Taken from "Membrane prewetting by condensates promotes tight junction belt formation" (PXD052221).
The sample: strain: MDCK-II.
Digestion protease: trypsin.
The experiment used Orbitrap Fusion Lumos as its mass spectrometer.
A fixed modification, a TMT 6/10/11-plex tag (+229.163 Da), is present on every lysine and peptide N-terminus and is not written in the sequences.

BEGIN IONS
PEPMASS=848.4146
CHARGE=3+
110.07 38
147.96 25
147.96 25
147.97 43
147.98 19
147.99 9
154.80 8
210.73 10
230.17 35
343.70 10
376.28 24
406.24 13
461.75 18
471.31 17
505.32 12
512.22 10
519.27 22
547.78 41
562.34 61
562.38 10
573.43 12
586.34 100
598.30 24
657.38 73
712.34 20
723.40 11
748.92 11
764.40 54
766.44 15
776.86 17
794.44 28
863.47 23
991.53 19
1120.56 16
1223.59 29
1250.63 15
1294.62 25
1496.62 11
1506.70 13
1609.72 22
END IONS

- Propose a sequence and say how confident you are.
  1) GIADAHQDGEAEEGAVSDGEK (prob. 99%)

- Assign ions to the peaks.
  - 110.07: imm H
- 230.17: tag ion
- 376.28: y1
- 461.75: b7^2
- 471.31: b3
- 505.32: y2
- 519.27: b8^2
- 547.78: b9^2
- 562.34: y3
- 586.34: b4
- 657.38: b5
- 712.34: b12^2
- 764.40: y5
- 766.44: a6
- 776.86: b13^2
- 794.44: b6
- 863.47: y6
- 991.53: y8
- 1120.56: y9
- 1223.59: b10
- 1294.62: b11
- 1506.70: y13
- 1609.72: b14

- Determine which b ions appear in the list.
  b3, b4, b5, b6, b7, b8, b9, b10, b11, b12, b13 and b14.

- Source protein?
  A kinase-anchoring proteins AKAP-5 and AKAP-12 calmodulin (CaM)-binding domain-containing protein (A0A8C0MW20), residues 553 to 573; number of other genes with the same peptide: 4.

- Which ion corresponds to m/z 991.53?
  The m/z 991.53 peak is y8, meaning the last 8 residues (GAVSDGEK), charge 1+.